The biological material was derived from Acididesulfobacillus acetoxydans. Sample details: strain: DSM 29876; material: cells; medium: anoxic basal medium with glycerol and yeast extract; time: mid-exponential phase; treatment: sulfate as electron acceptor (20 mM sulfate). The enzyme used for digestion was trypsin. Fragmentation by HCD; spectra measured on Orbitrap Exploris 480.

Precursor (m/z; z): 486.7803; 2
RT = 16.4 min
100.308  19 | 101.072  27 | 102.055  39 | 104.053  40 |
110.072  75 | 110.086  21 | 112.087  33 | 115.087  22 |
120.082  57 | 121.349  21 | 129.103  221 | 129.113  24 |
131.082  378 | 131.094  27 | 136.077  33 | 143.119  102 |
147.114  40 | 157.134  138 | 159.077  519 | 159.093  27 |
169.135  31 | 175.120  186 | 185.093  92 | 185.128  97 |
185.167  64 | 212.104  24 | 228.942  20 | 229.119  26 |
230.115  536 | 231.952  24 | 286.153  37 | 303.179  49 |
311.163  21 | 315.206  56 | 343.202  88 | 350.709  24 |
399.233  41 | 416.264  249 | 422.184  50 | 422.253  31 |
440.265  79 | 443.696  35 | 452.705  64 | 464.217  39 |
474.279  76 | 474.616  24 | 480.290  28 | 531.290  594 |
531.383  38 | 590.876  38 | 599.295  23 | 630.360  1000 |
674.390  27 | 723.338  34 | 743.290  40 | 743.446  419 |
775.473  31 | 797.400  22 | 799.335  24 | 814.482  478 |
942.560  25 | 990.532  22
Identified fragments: 175.120 (y1), 303.179 (y2), 416.264 (y3), 531.290 (y4), 630.360 (y5), 743.446 (y6), 814.482 (y7), 159.077 (b2), 230.115 (b3), 343.202 (b4), 286.153 (y2-NH3), 399.233 (y3-NH3), 212.104 (b3-H2O), 131.082 (a2), 315.206 (a4), 157.134 (int AL-CO), 185.128 (int AL), 229.119 (int DI), 101.072 (imm(Q)), 112.087 (imm(R-NH3)), 129.113 (imm(R))
Putative IDs:
#1 SAALVDIQR	99%
PTMs: none
Monoisotopic mass: 971.5400 Da
Precursor error: +6.2 ppm
Intensity explained: 74%
Backbone bonds with an ion: 7 of 8
Source protein: ATP synthase subunit b (atpF, A0A8S0X330)
Protein positions: 105-113
Protein's organism: Acididesulfobacillus acetoxydans
Observed mass: 971.546 Da
Order not shown by the fragments: S1-A2